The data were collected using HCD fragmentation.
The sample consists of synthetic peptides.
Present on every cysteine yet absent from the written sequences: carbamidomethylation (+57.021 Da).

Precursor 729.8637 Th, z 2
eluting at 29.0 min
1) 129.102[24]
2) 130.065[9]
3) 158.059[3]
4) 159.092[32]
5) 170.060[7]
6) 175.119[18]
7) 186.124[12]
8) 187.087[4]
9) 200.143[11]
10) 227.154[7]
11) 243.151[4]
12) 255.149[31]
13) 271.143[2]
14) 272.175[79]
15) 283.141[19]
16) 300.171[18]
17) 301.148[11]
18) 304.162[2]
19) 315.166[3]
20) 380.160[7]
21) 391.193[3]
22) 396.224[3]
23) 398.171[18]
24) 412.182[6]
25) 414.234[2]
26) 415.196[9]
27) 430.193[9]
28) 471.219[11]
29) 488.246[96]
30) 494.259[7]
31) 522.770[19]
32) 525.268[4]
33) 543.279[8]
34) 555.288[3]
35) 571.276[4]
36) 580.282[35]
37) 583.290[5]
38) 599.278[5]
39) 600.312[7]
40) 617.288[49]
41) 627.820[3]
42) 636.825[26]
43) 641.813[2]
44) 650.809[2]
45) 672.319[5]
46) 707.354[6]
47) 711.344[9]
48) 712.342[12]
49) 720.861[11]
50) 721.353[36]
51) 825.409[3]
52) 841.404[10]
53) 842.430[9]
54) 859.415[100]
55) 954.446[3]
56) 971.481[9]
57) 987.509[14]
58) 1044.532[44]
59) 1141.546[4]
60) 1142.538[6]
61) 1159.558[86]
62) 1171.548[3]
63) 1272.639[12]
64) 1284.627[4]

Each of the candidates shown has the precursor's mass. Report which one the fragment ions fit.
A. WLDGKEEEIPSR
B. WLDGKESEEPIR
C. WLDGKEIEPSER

WLDGKEIEPSER, choice C. Matches (b and y ions) = 14 for A, 15 for B and 18 for C.

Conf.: almost certain, 99%
Assigned peaks: 175.119 [y1+ +R] | 304.162 [y2+ +E] | 391.193 [y3+ +S] | 488.246 [y4+ +P] | 617.288 [y5+ +E] | 859.415 [y7+ +EI] | 987.509 [y8+ +K] | 494.259 [y8++] | 1044.532 [y9+ +G] | 522.770 [y9++] | 1159.558 [y10+ +D] | 580.282 [y10++] | 1272.639 [y11+ +L] | 636.825 [y11++] | 300.171 [b2+ +WL] | 415.196 [b3+ +D] | 600.312 [b5+ +GK] | 971.481 [b8+ +EIE] | 471.219 [y4-NH3+] | 599.278 [y5-H2O+] | 841.404 [y7-H2O+] | 1141.546 [y10-H2O+] | 1142.538 [y10-NH3+] | 571.276 [y10-H2O++] | 627.820 [y11-H2O++] | 583.290 [b5-NH3+] | 711.344 [b6-H2O+] | 825.409 [b7-NH3+] | 272.175 [a2+] | 720.861 [precursor-H2O++] | 721.353 [precursor-NH3++] | 186.124 [internal GK] | 301.148 [internal DGK] | 315.166 [internal GKE] | 414.234 [internal LDGK] | 430.193 [internal DGKE] | 159.092 [Imm-W]